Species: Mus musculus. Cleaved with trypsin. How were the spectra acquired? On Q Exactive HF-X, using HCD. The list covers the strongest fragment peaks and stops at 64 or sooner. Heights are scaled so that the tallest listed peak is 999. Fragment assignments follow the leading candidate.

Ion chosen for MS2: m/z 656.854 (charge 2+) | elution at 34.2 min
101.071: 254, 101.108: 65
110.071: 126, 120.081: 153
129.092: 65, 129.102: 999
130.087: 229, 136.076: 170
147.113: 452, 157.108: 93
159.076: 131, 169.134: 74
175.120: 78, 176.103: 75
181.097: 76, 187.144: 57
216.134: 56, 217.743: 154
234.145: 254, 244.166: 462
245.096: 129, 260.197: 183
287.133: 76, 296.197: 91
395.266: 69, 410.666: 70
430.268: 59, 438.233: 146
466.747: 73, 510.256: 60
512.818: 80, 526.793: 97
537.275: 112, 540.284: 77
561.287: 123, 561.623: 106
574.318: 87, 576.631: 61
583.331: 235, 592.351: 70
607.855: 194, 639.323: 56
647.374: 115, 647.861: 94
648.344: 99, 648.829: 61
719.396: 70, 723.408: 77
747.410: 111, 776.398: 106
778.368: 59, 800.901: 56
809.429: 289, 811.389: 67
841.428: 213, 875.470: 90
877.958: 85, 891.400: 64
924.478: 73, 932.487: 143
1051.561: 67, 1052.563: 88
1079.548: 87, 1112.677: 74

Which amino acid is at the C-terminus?
Lysine, i.e. K.

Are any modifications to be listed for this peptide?
No, none.

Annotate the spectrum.
y_1 +K at 147.113, y_2 +S at 234.145, y_4 +GF at 438.233, b_5 at 537.275, b_7 +PL at 747.410, b_8 +Q at 875.470, b_9 +G at 932.487, b_9(2+) at 466.747, b_10 +F at 1079.548, b_10(2+) at 540.284, y_1-H2O at 129.102, y_1-NH3 at 130.087, y_2-H2O at 216.134, a_10 at 1051.561, prec-NH3(2+) at 648.344, imm(Q) at 101.071, imm(K) at 101.108, imm(F) at 120.081

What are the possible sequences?
- RPPGEPLQGFSK [99%]

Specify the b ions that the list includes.
b5, b7, b8, b9 and b10.

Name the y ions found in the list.
y1, y2 and y4.

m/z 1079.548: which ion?
The signal at m/z 1079.548 is annotated b_10: the first 10 residues (RPPGEPLQGF), charge 1+.

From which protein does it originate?
Mex3 RNA binding family member A (Mex3a, G3UYU0), residues 443 to 454.